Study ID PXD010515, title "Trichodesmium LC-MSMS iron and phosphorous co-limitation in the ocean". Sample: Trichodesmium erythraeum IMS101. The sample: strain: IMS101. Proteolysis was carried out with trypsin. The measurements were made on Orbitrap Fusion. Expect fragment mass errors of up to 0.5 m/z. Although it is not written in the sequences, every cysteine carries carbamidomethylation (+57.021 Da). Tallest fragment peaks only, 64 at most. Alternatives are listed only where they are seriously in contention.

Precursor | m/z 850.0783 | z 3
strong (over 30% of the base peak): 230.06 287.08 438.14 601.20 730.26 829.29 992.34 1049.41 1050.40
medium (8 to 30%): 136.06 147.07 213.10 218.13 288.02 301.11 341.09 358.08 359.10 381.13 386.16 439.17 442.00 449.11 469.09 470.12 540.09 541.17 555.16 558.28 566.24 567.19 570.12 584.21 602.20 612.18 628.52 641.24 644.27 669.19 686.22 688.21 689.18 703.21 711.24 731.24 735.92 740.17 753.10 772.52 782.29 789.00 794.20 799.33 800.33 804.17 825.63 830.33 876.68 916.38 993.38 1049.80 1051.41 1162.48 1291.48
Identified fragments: 147.07 = y1, 218.13 = y2, 381.13 = y3, 438.14 = y4, 601.20 = y5, 301.11 = y5^2, 730.26 = y6, 829.29 = y7, 992.34 = y8, 1049.41 = y9, 1162.48 = y10, 230.06 = b2, 287.08 = b3, 386.16 = b4, 558.28 = b6, 686.22 = b7, 799.33 = b8, 584.21 = y5-17, 469.09 = b5-18, 540.09 = b6-18, 541.17 = b6-17, 669.19 = b7-17, 782.29 = b8-17, 358.08 = a4, 136.06 = immonium Y, 439.17 = y4+i, 602.20 = y5+i, 731.24 = y6+i, 830.33 = y7+i, 993.38 = y8+i
Likeliest peptide: NDGVTAQITQTEGAIGYVEYGYAK, 99%
Monoisotopic mass: 2547.2129 Da; Matched intensity: 60%; Cleavages seen: 16 of 23; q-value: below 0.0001; Source protein: Phosphate-binding protein (Tery_3537, Q10YQ0); Protein positions: 215-238; Observed mass: 2547.213 Da; Stretches of unproven order: N1-D2, T5-A6, T9-A14